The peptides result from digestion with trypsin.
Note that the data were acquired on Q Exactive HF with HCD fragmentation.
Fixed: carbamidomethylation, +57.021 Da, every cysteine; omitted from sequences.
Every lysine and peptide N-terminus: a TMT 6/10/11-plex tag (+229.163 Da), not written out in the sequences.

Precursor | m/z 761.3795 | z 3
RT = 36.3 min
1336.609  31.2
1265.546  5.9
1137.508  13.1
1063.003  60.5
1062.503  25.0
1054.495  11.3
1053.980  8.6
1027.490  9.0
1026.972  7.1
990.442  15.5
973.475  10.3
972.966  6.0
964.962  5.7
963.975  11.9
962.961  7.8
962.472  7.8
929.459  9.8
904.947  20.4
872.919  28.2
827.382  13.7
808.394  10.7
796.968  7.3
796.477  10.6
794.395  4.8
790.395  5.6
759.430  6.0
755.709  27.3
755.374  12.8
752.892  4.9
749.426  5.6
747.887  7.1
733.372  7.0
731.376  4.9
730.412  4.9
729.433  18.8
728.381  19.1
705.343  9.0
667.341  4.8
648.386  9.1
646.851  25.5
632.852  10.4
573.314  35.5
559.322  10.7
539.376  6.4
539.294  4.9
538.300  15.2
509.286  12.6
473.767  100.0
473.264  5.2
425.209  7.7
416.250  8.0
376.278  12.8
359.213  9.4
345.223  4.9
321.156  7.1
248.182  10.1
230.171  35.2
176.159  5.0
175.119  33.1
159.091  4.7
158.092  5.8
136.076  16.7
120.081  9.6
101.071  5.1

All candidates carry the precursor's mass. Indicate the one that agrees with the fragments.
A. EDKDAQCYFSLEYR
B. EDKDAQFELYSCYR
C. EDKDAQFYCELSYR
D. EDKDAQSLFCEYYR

C - EDKDAQFYCELSYR.

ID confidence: 0.99
Ion assignments: 473.77 is b4^2+, 573.31 is b6^2+, 230.17 is cleaved tag, 175.12 is y1, 1336.61 is y10, 872.92 is b10^2+, 755.71 is prec-17^3+, 646.85 is b7^2+, 904.95 is y12^2+, 728.38 is b8^2+, 136.08 is Y immonium, 990.44 is y7, 538.30 is y4, 827.38 is y6, 1137.51 is y8, 755.37 is prec-18^3+, 509.29 is b5^2+, 963.98 is b12-18^2+, 1054.50 is b13^2+, 808.39 is b9^2+, 973.48 is b12^2+ isotope, 929.46 is b11^2+, 120.08 is F immonium, 359.21 is b1, 416.25 is b3^2+, 962.47 is y13^2+, 425.21 is y3, 321.16 is y2-17, 972.97 is b12^2+, 1265.55 is y9, 158.09 is y1-17, 101.07 is Q immonium, 667.34 is y5